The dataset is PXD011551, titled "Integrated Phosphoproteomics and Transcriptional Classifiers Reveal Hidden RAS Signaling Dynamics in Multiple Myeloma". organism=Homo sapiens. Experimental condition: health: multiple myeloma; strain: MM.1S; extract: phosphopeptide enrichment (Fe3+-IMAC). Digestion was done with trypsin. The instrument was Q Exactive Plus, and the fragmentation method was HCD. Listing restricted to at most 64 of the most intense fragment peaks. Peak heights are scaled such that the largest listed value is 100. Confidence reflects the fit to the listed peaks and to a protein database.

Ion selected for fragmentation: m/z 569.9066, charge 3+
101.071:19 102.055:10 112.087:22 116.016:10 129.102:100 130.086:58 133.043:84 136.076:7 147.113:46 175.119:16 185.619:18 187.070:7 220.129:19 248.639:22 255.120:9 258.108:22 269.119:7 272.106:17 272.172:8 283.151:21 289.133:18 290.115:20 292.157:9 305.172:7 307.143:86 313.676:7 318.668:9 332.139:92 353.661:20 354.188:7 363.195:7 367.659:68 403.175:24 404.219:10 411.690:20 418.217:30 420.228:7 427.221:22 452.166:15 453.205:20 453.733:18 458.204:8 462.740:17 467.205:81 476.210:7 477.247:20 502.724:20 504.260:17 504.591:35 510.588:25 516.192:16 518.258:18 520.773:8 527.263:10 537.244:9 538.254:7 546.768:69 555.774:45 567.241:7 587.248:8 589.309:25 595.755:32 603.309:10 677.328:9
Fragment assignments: 129.102 -> y1-H2O; 332.139 -> b6-H3PO4 2+; 307.143 -> y2; 133.043 -> imm(C(cam)); 467.205 -> b9-H3PO4 2+; 367.659 -> b7-H3PO4 2+; 130.086 -> y1-NH3; 147.113 -> y1; 595.755 -> b12-H3PO4 2+; 403.175 -> b8-H3PO4 2+; 258.108 -> AEG internal; 112.087 -> imm(R-NH3); 248.639 -> b5-H3PO4 2+; 290.115 -> y2-NH3; 502.724 -> b10-H3PO4 2+; 477.247 -> y4; 220.129 -> b4-H3PO4 2+; 101.071 -> imm(Q); 185.619 -> b3 2+; 289.133 -> y2-H2O; 516.192 -> b9 2+; 452.166 -> b8 2+; 102.055 -> imm(E); 537.244 -> parent-H3PO4 3+; 677.328 -> y6; 269.119 -> b4 2+; 187.070 -> EG internal; 420.228 -> y3; 567.241 -> b11-H3PO4 2+
Peptide candidates:
1. RGRS(+79.97)GS(+79.97)AAQAEGLC(+57.02)K: 99%
Modified residues: phosphorylation on S4, phosphorylation on S6 and carbamidomethylation on C14 | Chemical formula: C60H108N24O28P2S | Theoretical neutral mass: 1706.6961 Da | Matched intensity: 62% | Source protein: Dol-P-Man:Man(5)GlcNAc(2)-PP-Dol alpha-1,3-mannosyltransferase (ALG3, Q92685) | Location: 8-22 | Observed mass: 1706.698 Da